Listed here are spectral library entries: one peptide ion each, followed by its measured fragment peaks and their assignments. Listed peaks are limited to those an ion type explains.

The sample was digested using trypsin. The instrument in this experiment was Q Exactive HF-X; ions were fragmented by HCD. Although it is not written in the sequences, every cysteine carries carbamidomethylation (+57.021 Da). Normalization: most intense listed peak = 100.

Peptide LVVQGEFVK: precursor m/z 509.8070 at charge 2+
(102.057,11) imm. E,
(120.083,15) imm. F,
(129.104,9) y1-H2O,
(130.088,6) y1-NH3,
(147.115,13) y1,
(185.167,100) a2,
(213.163,49) b2,
(246.185,6) y2,
(334.143,7) GEF internal,
(393.255,11) y3,
(403.729,5) y7²⁺,
(433.217,5) GEFV internal,
(579.322,32) y5,
(689.371,7) y6-H2O,
(690.355,15) y6-NH3,
(707.381,24) y6,
(806.452,77) y7,
(905.526,9) y8
Chance of being right: 99%

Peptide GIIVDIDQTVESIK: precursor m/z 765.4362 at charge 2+
(129.104,6) y1-H2O,
(130.088,6) y1-NH3,
(143.120,32) a2,
(147.114,13) y1,
(171.115,41) b2,
(260.201,5) y2,
(284.201,100) b3,
(328.191,23) IVD internal,
(347.233,17) y3,
(355.277,5) a4,
(383.270,10) b4,
(476.279,22) y4,
(498.299,12) b5,
(575.349,11) y5,
(676.396,12) y6,
(787.434,5) y7-NH3,
(804.457,15) y7,
(919.485,52) y8,
(1032.570,30) y9,
(1147.598,87) y10,
(1246.668,53) y11,
(1359.754,8) y12
Chance of being right: 99%